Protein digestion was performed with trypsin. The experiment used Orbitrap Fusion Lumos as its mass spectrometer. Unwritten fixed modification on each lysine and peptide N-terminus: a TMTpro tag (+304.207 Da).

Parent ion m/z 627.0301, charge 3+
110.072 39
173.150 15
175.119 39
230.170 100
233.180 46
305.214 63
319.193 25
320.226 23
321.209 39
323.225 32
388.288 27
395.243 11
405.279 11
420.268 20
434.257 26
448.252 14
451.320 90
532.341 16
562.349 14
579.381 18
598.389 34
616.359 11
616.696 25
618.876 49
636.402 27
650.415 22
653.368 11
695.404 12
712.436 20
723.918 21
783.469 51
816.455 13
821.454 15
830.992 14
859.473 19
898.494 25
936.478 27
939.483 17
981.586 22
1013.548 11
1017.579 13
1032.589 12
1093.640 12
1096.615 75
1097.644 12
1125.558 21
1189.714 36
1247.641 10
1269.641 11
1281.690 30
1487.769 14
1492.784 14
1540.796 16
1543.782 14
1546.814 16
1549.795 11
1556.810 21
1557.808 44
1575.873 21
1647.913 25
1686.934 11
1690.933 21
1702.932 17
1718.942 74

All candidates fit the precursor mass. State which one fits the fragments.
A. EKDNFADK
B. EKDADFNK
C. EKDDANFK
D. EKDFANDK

C. The matched b and y ions number 5 for A, 5 for B, 9 for C and 4 for D.

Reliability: secure
Assignments: cleaved tag 305.21, b_1 434.26, y_1 451.32, y_2 598.39, y_3-NH3 695.40, y_3 712.44, y_4 783.47, y_5 898.49, b_3 981.59, b_4 1096.62, b_6 1281.69